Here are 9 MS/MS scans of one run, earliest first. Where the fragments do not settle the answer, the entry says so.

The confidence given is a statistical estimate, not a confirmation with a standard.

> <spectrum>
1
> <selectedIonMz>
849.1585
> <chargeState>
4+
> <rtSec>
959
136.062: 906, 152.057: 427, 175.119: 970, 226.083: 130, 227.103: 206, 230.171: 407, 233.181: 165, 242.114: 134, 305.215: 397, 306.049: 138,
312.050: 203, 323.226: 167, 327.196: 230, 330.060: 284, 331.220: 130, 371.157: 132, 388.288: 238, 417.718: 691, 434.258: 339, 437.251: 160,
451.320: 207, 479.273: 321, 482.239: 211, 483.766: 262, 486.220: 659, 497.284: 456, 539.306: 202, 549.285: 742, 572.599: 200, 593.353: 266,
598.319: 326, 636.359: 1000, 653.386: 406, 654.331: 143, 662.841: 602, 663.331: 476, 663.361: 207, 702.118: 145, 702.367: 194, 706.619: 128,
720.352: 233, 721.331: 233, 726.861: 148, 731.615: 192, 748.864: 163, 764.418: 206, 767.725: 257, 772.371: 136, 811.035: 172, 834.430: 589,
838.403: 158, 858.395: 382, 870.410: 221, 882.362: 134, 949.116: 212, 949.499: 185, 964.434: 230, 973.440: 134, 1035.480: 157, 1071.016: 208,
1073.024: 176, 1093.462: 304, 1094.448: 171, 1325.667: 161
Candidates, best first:
1. [TMTpro]-EDGNEEDK[TMTpro]ENQ[Deamidated]GDETQGQQPPQRR 40%
2. [TMTpro]-EDGN[Deamidated]EEDK[TMTpro]ENQGDETQGQQPPQRR 30%
3. [TMTpro]-EDGNEEDK[TMTpro]EN[Deamidated]QGDETQGQQPPQRR 25%
From protein: Y-box-binding protein 1 (Ybx1, P62960)
Residues: 255-278
Protein's organism: Mus musculus
Assignments, taking the likeliest candidate: 175.119 y1, 305.215 whole tag, 327.196 y5(2+), 331.220 y2, 434.258 b1, 479.273 internal-PPQR, 483.766 y8(2+), 539.306 y4-NH3, 549.285 b2, 598.319 y10(2+), 636.359 y5-NH3, 653.386 y5, 654.331 y11-NH3(2+), 662.841 y11(2+), 720.352 b4, 748.864 y13(2+), 764.418 y6-NH3, 767.725 y17(3+), 870.410 y15(2+), 949.116 y22(3+), 949.499 y8-NH3, 1035.480 b13(2+), 1093.462 b7

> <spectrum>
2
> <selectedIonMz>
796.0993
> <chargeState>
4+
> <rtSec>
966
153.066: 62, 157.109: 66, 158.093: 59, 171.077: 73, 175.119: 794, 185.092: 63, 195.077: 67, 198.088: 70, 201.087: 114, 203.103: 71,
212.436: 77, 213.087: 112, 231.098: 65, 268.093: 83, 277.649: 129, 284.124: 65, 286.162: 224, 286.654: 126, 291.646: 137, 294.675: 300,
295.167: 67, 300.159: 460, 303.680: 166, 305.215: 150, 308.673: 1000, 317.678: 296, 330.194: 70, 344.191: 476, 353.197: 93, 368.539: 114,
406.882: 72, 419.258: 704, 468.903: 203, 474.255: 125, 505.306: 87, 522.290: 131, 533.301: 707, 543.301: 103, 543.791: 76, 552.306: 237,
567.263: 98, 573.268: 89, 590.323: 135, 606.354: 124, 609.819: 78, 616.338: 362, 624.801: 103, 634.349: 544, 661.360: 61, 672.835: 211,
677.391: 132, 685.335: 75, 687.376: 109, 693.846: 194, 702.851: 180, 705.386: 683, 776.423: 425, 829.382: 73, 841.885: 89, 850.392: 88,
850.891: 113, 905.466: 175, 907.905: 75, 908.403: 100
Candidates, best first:
1. [TMTpro]-NNTAADT[Phospho]EDEESDGEDRGGGTSGSLRR isolated at M+1 70%
2. [TMTpro]-NNTAADTEDEES[Phospho]DGEDRGGGTSGSLRR isolated at M+1 20%
From protein: Nipped-B-like protein (Nipbl, Q6KCD5)
Residues: 2655-2681
Protein's organism: Mus musculus
Assignments, taking the likeliest candidate: 157.109 y1-H2O, 158.093 y1-NH3, 175.119 y1, 305.215 whole tag, 368.539 y11(3+), 406.882 y12(3+), 419.258 b1, 468.903 y14(3+), 474.255 y10(2+), 505.306 a2, 533.301 b2, 543.301 y11-H2O(2+), 543.791 y11-NH3(2+), 552.306 y11(2+), 606.354 a3, 609.819 y12(2+), 616.338 b3-H2O, 634.349 b3, 677.391 a4, 687.376 b4-H2O, 693.846 y14-H2O(2+), 702.851 y14(2+), 705.386 b4, 776.423 b5

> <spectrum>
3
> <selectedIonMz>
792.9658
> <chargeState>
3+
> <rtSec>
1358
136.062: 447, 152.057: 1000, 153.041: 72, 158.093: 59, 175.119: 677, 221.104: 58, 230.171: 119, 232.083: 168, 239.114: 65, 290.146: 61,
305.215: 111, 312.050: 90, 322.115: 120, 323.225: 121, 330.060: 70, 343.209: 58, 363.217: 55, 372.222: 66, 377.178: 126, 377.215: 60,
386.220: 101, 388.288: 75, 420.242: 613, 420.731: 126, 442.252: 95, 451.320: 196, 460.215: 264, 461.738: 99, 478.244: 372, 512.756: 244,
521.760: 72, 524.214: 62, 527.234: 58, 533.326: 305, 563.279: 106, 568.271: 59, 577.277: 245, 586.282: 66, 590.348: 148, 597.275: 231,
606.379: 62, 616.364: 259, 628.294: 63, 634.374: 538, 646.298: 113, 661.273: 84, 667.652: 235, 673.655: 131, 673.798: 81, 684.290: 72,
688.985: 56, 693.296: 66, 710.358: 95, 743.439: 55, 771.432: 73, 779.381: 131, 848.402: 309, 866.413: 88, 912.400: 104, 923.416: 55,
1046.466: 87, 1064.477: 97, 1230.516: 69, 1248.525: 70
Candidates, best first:
1. [TMTpro]-DLTHS[Phospho]DSES[Phospho]S[Phospho]LHM[Oxidation]SDR 98%
Precursor error: +2.2 ppm
From protein: Stromal interaction molecule 1 (Stim1, P70302)
Residues: 515-530
Protein's organism: Mus musculus
Residues whose order the peaks leave open: S5-D6, S7-L11
Assignments: 158.093 y1-NH3, 175.119 y1, 290.146 y2, 305.215 whole tag, 377.178 y3, 377.215 b4-H2O(2+), 386.220 b4(2+), 420.242 b1, 420.731 b5-H3PO4(2+), 460.215 y4-CH4SO, 478.244 b6-H3PO4(2+), 521.760 b7-H3PO4(2+), 524.214 y4, 527.234 b6(2+), 533.326 b2, 586.282 b8-H3PO4(2+), 597.275 y5-CH4SO, 606.379 a3, 616.364 b3-H2O, 634.374 b3, 661.273 y5, 710.358 y6-CH4SO, 743.439 a4, 771.432 b4

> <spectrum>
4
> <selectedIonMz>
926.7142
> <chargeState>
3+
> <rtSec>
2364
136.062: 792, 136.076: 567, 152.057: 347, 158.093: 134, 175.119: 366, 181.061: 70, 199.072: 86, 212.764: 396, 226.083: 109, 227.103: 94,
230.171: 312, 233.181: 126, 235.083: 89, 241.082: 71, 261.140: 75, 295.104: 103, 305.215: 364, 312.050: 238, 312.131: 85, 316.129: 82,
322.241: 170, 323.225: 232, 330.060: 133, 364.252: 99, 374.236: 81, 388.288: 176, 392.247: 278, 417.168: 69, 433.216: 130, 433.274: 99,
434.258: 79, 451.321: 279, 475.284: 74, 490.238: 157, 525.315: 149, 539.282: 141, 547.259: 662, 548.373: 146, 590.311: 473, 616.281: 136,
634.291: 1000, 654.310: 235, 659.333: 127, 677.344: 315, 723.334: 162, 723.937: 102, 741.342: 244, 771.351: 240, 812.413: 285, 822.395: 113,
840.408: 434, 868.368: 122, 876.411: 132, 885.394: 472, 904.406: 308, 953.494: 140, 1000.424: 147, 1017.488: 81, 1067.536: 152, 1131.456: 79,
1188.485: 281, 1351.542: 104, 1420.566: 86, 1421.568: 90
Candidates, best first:
1. [TMTpro]-SM[Oxidation]DSYLNQS[Phospho]YGMDNHSGGGGGSR isolated at M+1 90%
Residues whose order the peaks leave open: N7-S9, G19-S22
Assignments: 136.076 imm(Y), 158.093 y1-NH3, 175.119 y1, 305.215 whole tag, 364.252 a1, 392.247 b1, 433.216 y5, 475.284 b2-CH4SO, 490.238 y6, 539.282 b2, 547.259 y7, 590.311 b3-CH4SO, 616.281 y8-H2O, 634.291 y8, 654.310 b3, 677.344 b4-CH4SO, 723.334 b4-H2O, 741.342 b4, 771.351 y9, 840.408 b5-CH4SO, 868.368 y10-NH3, 876.411 a5, 885.394 y10, 904.406 b5, 953.494 b6-CH4SO, 1000.424 y11, 1017.488 b6, 1067.536 b7-CH4SO, 1131.456 y12, 1188.485 y13, 1351.542 y14, 1420.566 y15-H3PO4, 1421.568 y15-H3PO4 isotope

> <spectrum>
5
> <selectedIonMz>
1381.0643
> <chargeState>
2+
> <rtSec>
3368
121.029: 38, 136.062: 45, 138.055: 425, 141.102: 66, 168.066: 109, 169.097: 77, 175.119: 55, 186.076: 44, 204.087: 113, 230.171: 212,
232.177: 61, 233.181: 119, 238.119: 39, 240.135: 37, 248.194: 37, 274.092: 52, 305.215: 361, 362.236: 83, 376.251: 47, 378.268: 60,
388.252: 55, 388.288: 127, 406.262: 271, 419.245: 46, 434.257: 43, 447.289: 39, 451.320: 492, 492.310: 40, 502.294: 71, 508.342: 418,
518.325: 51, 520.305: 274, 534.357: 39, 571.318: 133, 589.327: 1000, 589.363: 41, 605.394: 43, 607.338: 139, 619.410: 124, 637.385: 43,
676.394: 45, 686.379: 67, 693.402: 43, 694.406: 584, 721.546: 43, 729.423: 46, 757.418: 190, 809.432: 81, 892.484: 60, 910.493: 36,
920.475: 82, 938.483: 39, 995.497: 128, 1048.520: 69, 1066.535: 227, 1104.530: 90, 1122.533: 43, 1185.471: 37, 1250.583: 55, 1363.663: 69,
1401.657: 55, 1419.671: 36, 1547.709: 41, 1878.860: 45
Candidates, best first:
1. [TMTpro]-TNS[Phospho]PAYS[Phospho]DIS[Phospho]DAGEDGEGK[TMTpro] 80%
2. [TMTpro]-TNS[Phospho]PAY[Phospho]SDIS[Phospho]DAGEDGEGK[TMTpro] 10%
Assignments, taking the likeliest candidate: 141.102 internal-PA-CO, 169.097 internal-PA, 305.215 whole tag, 378.268 a1, 406.262 b1, 451.320 y1, 492.310 a2, 502.294 b2-H2O, 508.342 y2, 520.305 b2, 589.327 b3-H3PO4, 637.385 y3, 676.394 y4-H2O, 686.379 b4-H3PO4, 694.406 y4, 757.418 b5-H3PO4, 809.432 y5, 920.475 b6-H3PO4, 938.483 y6, 995.497 y7, 1048.520 y8-H2O, 1066.535 y8, 1250.583 y10-H3PO4, 1363.663 y11-H3PO4

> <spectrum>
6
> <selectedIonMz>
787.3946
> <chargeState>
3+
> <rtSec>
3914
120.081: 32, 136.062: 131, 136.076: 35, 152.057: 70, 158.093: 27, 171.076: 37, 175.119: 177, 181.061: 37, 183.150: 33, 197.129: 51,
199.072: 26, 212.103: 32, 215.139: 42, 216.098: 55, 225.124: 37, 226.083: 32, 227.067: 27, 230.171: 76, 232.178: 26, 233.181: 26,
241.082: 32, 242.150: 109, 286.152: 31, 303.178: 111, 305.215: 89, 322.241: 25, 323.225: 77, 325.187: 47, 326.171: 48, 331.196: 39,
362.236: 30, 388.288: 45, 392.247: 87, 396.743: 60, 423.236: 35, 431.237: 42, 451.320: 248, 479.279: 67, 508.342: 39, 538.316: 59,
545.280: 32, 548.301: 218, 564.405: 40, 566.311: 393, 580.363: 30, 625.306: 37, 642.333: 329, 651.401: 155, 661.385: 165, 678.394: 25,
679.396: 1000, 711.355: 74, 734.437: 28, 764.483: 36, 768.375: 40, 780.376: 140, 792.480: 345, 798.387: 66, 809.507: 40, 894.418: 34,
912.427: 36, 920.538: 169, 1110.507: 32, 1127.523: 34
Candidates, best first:
1. [TMTpro]-SSSLIQLTSQNSS[Phospho]PNQQR isolated at M+1 95%
From protein: Cleavage and polyadenylation specificity factor subunit 4 (Cpsf4, E0CXT7)
Residues: 200-217
Protein's organism: Mus musculus
Residues whose order the peaks leave open: L7-S13
Assignments: 158.093 y1-NH3, 175.119 y1, 197.129 internal-LT-H2O, 212.103 internal-PN, 215.139 internal-LT, 216.098 internal-SQ, 242.150 internal-IQ, 286.152 y2-NH3, 303.178 y2, 305.215 whole tag, 392.247 b1, 431.237 y3, 479.279 b2, 538.316 a3, 545.280 y4, 548.301 b3-H2O, 566.311 b3, 625.306 y5-NH3, 642.333 y5, 651.401 a4, 661.385 b4-H2O, 679.396 b4, 711.355 y6-H3PO4, 764.483 a5, 792.480 b5, 798.387 y7-H3PO4, 912.427 y8-H3PO4, 920.538 b6, 1127.523 y10-H3PO4

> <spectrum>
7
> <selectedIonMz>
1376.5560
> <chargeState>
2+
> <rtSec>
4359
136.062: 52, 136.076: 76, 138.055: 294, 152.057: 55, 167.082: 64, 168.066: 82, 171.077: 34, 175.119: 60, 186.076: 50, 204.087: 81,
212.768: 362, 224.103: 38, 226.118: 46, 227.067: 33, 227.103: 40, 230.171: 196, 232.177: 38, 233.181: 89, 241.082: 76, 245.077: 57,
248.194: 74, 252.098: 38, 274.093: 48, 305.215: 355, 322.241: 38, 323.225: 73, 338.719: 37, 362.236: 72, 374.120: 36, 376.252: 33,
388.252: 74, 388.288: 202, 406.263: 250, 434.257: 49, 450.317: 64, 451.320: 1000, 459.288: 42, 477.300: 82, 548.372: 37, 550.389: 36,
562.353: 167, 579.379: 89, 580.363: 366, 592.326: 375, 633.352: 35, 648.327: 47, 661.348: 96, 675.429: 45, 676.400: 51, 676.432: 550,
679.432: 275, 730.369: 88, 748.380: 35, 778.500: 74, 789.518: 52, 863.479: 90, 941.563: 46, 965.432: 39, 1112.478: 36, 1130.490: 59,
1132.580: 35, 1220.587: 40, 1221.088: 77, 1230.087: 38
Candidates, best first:
1. [TMTpro]-TADS[Phospho]SS[Phospho]S[Phospho]EDEEEYVVEK[TMTpro] 55%
2. [TMTpro]-TADSS[Phospho]S[Phospho]S[Phospho]EDEEEYVVEK[TMTpro] 25%
3. [TMTpro]-TADS[Phospho]S[Phospho]S[Phospho]SEDEEEYVVEK[TMTpro] 5%
4. other 15%
Assignments, taking the likeliest candidate: 136.076 imm(Y), 305.215 whole tag, 374.120 internal-EDE, 406.263 b1, 451.320 y1, 459.288 b2-H2O, 477.300 b2, 562.353 y2-H2O, 580.363 y2, 592.326 b3, 661.348 b4-H3PO4, 679.432 y3, 748.380 b5-H3PO4, 778.500 y4, 941.563 y5

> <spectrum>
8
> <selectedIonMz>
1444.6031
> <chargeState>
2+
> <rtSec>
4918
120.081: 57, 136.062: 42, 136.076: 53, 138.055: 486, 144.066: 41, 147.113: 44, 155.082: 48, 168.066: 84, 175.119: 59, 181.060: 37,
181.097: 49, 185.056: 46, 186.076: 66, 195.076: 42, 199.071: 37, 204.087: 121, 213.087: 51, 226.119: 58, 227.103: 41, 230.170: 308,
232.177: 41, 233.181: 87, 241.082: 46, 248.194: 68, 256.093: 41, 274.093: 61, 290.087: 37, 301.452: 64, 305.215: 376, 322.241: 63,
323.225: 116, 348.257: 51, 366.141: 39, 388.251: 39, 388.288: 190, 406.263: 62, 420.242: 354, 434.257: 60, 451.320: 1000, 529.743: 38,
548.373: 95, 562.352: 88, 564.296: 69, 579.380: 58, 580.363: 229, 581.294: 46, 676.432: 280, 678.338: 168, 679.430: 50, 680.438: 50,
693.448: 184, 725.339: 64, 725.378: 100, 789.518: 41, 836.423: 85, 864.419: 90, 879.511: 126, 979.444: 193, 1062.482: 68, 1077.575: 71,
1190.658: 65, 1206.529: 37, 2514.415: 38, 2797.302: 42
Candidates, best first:
1. [TMTpro]-DSGNWDT[Phospho]SGS[Phospho]ELS[Phospho]EGELEK[TMTpro] 55%
2. [TMTpro]-DSGNWDTS[Phospho]GS[Phospho]ELS[Phospho]EGELEK[TMTpro] 25%
3. [TMTpro]-DSGNWDT[Phospho]S[Phospho]GSELS[Phospho]EGELEK[TMTpro] 15%
From protein: Pre-mRNA-processing factor 40 homolog A (Prpf40a, Q9R1C7)
Residues: 922-940
Protein's organism: Mus musculus
Assignments, taking the likeliest candidate: 305.215 whole tag, 420.242 b1, 451.320 y1, 562.352 y2-H2O, 564.296 b3, 580.363 y2, 678.338 b4, 693.448 y3, 836.423 a5, 864.419 b5, 879.511 y5, 979.444 b6, 1062.482 b7-H3PO4, 1077.575 y7-H3PO4, 1190.658 y8-H3PO4, 1206.529 b9-H3PO4

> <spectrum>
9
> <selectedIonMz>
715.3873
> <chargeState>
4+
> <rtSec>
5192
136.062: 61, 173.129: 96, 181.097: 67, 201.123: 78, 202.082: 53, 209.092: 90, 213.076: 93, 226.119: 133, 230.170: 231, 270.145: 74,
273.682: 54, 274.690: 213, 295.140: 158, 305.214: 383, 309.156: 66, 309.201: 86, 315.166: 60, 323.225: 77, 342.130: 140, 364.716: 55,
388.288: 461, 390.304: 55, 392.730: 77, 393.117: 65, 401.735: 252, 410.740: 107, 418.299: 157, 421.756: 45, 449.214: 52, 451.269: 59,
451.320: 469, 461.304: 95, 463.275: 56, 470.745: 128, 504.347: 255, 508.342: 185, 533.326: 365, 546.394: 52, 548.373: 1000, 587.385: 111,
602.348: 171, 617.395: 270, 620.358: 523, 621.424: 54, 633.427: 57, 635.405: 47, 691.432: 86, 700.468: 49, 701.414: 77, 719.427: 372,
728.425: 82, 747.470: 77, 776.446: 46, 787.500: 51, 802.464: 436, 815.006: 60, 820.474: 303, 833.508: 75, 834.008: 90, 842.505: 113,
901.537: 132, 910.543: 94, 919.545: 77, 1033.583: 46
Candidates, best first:
1. [TMTpro]-LDSVTVNSLK[TMTpro]AT[Phospho]PQS[Phospho]PK[TMTpro] isolated at M+1 95%
From protein: Inner centromere protein (Incenp, Q9WU62)
Residues: 204-220
Protein's organism: Mus musculus
Residues whose order the peaks leave open: S8-K10, A11-T12, P13-S15
Assignments: 173.129 internal-VT-CO, 201.123 internal-VT, 202.082 internal-NS, 226.119 internal-PQ, 274.690 y2(2+), 305.214 whole tag, 309.201 y3-H3PO4(2+), 315.166 internal-TVN, 390.304 a1, 393.117 internal-PQS[Phospho], 418.299 b1, 421.756 y5-H3PO4(2+), 451.320 y1, 470.745 y5(2+), 504.347 internal-K[TMTpro]A, 533.326 b2, 546.394 internal-LK[TMTpro], 548.373 y2, 602.348 b3-H2O, 617.395 y3-H3PO4, 620.358 b3, 633.427 internal-SLK[TMTpro], 691.432 a4, 701.414 b4-H2O, 719.427 b4, 747.470 internal-NSLK[TMTpro], 802.464 b5-H2O, 820.474 b5, 833.508 b10(2+), 834.008 b10(2+) isotope, 842.505 y5-H3PO4, 901.537 b6-H2O, 910.543 b12-H3PO4(2+), 919.545 b6, 1033.583 b7

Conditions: The specimen is from Mus musculus. The study looks for mechanisms of therapeutic escape in CRLF2-rearranged Ph-like acute lymphoblastic leukemia patient-derived xenografts treated in vivo with the JAK inhibitor ruxolitinib. Leukemia cells harvested at five treatment timepoints from two xenograft models were combined in one TMT16 phosphoproteomics pool. The pool was fractionated, and each run is one fraction. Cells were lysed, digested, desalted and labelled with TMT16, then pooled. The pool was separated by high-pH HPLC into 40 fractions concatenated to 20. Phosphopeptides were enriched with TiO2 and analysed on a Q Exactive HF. Recorded for this sample: run type: fraction series; material: leukemia cells from xenograft; health: CRLF2-rearranged Ph-like B-cell acute lymphoblastic leukemia; treatment: ruxolitinib in vivo; extract: TiO2 phosphopeptide enrichment; mixed channels: ruxolitinib 0, 3, 7, 28, 56 days in two xenograft models; fraction: 4. Proteins were digested with trypsin. Tandem mass spectra were obtained on Q Exactive HF by means of HCD fragmentation.